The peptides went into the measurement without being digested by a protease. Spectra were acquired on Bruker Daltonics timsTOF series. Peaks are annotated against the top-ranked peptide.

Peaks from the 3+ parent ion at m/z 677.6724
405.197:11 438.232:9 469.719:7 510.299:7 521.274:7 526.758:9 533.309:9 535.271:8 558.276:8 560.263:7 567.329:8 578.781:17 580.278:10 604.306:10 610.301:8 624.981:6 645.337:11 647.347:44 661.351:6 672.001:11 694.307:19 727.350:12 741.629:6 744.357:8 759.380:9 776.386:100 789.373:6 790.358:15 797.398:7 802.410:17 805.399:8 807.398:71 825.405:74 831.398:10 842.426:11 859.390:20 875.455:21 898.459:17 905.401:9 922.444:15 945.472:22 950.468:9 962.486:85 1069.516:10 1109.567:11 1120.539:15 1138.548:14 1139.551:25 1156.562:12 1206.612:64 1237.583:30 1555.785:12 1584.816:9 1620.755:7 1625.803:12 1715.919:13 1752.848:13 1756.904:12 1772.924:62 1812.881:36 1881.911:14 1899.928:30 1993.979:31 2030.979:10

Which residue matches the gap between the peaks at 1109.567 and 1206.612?
Gap 97.045: proline (P), residue mass 97.053.

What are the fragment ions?
y4 533.309, y5 +N 647.347, y6 +E 776.386, y7 +V 875.455, y7 2+ 438.232, y8 +S 962.486, y9 +F 1109.567, y10 +P 1206.612, y15 1715.919, y16 +G 1772.924, b8 825.405, b9 +P 922.444, b10 +F 1069.516, b10 2+ 535.271, b11 +S 1156.562, b11 2+ 578.781, b16 1812.881, b17 +S 1899.928, b17 2+ 950.468, y6-NH3 759.380, y8-NH3 945.472, b6-H2O 580.278, b7-H2O 694.307, b8-H2O 807.398, b10-NH3 2+ 526.758, b11-H2O 1138.548, b11-NH3 1139.551, b12-H2O 1237.583, b15-NH3 2+ 805.399, b17-H2O 1881.911, precursor-NH3 3+ 672.001, internal-PGKNL 510.299, internal-PFSVE 560.263

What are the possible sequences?
EEGPGKNLPFSVENKWSL
Reliability: 99%

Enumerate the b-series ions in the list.
b8, b9, b10, b11, b16 and b17.

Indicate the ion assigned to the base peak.
The peak at m/z 776.386 comes from y6, that is, the last 6 residues (ENKWSL), charge 1+.

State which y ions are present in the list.
y4, y5, y6, y7, y8, y9, y10, y15 and y16.